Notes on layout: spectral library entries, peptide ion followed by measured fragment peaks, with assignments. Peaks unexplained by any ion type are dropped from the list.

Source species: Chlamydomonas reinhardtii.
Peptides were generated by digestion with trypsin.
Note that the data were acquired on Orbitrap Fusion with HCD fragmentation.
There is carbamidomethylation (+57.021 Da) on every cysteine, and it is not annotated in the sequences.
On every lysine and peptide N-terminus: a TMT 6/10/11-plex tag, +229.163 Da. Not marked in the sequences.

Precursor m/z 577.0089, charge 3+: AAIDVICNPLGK
[133.043,16.2] [imm(C(cam))]
[183.149,7.7] [internal PL-28]
[211.144,3.2] [internal PL]
[230.170,6.8] [cleaved tag]
[274.122,1.3] [internal IC]
[275.081,9.9] [internal CN]
[301.209,2.4] [b1]
[322.221,20.0] [y4(2+)]
[325.188,1.2] [internal NPL]
[372.245,5.2] [b2]
[376.276,8.1] [y1]
[379.241,1.1] [y5(2+)]
[388.164,1.0] [internal ICN]
[433.298,62.8] [y2]
[441.268,2.4] [internal IDVI]
[450.745,1.1] [y6-17(2+)]
[485.330,7.9] [b3]
[528.374,1.1] [y3-18]
[546.383,28.9] [y3]
[571.335,2.6] [prec-17(3+)]
[600.357,76.0] [b4]
[625.425,2.5] [y4-18]
[643.436,82.0] [y4]
[671.432,4.6] [a5]
[699.425,100.0] [b5]
[740.455,2.1] [y5-17]
[757.479,16.8] [y5]
[784.516,3.2] [a6]
[812.510,48.8] [b6]
[900.480,3.0] [y6-17]
[917.510,8.3] [y6]
[944.548,3.0] [a7]
[972.542,9.2] [b7]
[1058.586,1.9] [a8]
[1086.584,10.8] [b8]
P(correct): 99%

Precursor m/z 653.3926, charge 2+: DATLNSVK
[230.170,100.0] [cleaved tag]
[345.198,39.5] [b1]
[376.276,73.3] [y1]
[388.240,11.9] [a2]
[416.235,16.7] [b2]
[475.345,17.9] [y2]
[517.282,34.6] [b3]
[562.377,20.6] [y3]
[602.375,8.0] [a4]
[630.367,31.8] [b4]
[644.393,42.8] [prec-18(2+)]
[644.883,55.1] [prec-17(2+)]
[676.420,36.5] [y4]
[744.406,23.1] [b5]
[789.504,28.0] [y5]
[813.428,7.2] [b6-18]
[831.444,33.1] [b6]
[890.551,25.9] [y6]
[902.522,11.1] [a7]
[930.519,33.7] [b7]
[961.598,31.1] [y7]
P(correct): 99%

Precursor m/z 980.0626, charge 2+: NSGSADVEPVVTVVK
[169.132,3.3] [internal PV-28]
[197.128,4.0] [internal PV]
[230.171,29.8] [cleaved tag]
[296.195,2.1] [internal PVV]
[316.218,3.5] [a1]
[344.213,14.0] [b1]
[376.276,41.2] [y1]
[397.245,3.4] [internal PVVT]
[403.247,2.3] [a2]
[431.247,10.5] [b2]
[475.345,31.6] [y2]
[488.270,6.0] [b3]
[496.317,2.2] [internal PVVTV]
[574.413,12.9] [y3]
[575.300,12.9] [b4]
[618.344,3.6] [a5]
[646.339,10.8] [b5]
[675.461,24.9] [y4]
[744.343,3.3] [b6-17]
[761.364,78.9] [b6]
[774.534,17.9] [y5]
[860.434,33.2] [b7]
[873.598,3.3] [y6]
[961.479,9.6] [a8]
[970.655,62.4] [y7]
[971.054,25.5] [prec-18(2+)]
[989.476,100.0] [b8]
[1081.687,4.4] [y8-18]
[1086.528,4.6] [b9]
[1099.693,18.6] [y8]
[1157.603,4.7] [a10]
[1185.594,17.8] [b10]
[1198.763,27.8] [y9]
[1284.676,15.1] [b11]
[1313.793,10.0] [y10]
[1367.701,5.9] [b12-18]
[1384.826,5.4] [y11]
[1385.704,9.8] [b12]
[1466.781,4.9] [b13-18]
[1467.766,2.6] [b13-17]
[1484.782,5.5] [b13]
[1528.871,4.1] [y13]
[1615.914,2.3] [y14]
P(correct): 99%

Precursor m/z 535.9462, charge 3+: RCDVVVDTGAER
[112.087,2.3] [imm(R-17)]
[158.093,3.5] [y1-17]
[175.119,20.5] [y1]
[230.171,3.3] [cleaved tag]
[273.655,1.6] [b2(2+)]
[287.135,2.7] [y2-17]
[304.162,1.2] [y2]
[331.168,100.0] [b3(2+)]
[380.703,18.0] [b4(2+)]
[386.273,1.8] [b1]
[430.237,17.5] [b5(2+)]
[432.220,8.6] [y4]
[479.770,7.6] [b6(2+)]
[515.262,1.8] [y5-18]
[529.281,1.7] [b2-17]
[529.944,5.2] [prec-18(3+)]
[530.275,5.9] [prec-17(3+)]
[533.269,44.9] [y5]
[578.805,2.7] [b8-18(2+)]
[587.811,4.3] [b8(2+)]
[607.314,3.7] [b9-18(2+)]
[616.319,15.9] [b9(2+)]
[630.279,1.2] [y6-18]
[631.273,1.4] [y6-17]
[644.304,13.8] [b3-17]
[648.296,30.3] [y6]
[651.839,9.7] [b10(2+)]
[661.330,6.0] [b3]
[716.357,8.3] [b11(2+)]
[729.355,2.2] [y7-18]
[743.373,14.0] [b4-17]
[747.364,32.7] [y7]
[760.401,6.6] [b4]
[831.473,2.4] [a5]
[842.440,8.1] [b5-17]
[846.434,15.0] [y8]
[859.467,6.9] [b5]
[945.502,31.9] [y9]
[1060.522,1.5] [y10]
[1073.553,1.6] [b7]
[1220.552,1.4] [y11]
[1231.632,1.3] [b9]
P(correct): 99%

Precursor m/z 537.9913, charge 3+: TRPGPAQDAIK
[101.071,1.9] [imm(Q)]
[230.171,19.3] [cleaved tag]
[244.092,3.0] [internal QD]
[244.164,4.5] [b2(2+)]
[297.157,2.3] [internal PAQ]
[312.687,4.0] [b4-17(2+)]
[321.201,4.2] [b4(2+)]
[361.213,8.0] [b5-17(2+)]
[369.729,1.8] [b5(2+)]
[376.276,42.2] [y1]
[393.242,2.7] [y5-18(2+)]
[396.733,5.2] [b6-17(2+)]
[405.243,5.5] [b6(2+)]
[412.184,2.5] [internal PAQD]
[460.765,1.9] [b7-17(2+)]
[469.276,11.8] [b7(2+)]
[470.292,11.7] [b2-17]
[487.320,6.2] [b2]
[489.361,27.5] [y2]
[518.274,4.1] [b8-17(2+)]
[526.790,100.0] [b8(2+)]
[531.990,9.4] [prec-18(3+)]
[532.321,22.9] [prec-17(3+)]
[560.398,56.5] [y3]
[562.306,21.8] [b9(2+)]
[563.326,10.1] [y9(2+)]
[566.258,4.3] [internal PGPAQD]
[618.849,14.9] [b10(2+)]
[624.368,39.1] [b4-17]
[641.385,4.5] [b4]
[657.417,3.0] [y4-18]
[658.399,2.3] [y4-17]
[675.427,28.2] [y4]
[781.490,1.8] [a6]
[786.458,5.8] [y5-17]
[792.459,13.7] [b6-17]
[803.484,8.3] [y5]
[809.488,2.7] [b6]
[874.524,5.1] [y6]
[971.564,3.1] [y7]
[1035.542,2.2] [b8-17]
[1052.576,7.3] [b8]
[1123.610,3.2] [b9]
[1125.643,3.0] [y9]
[1208.699,2.7] [a10]
[1236.677,2.8] [b10]
P(correct): 99%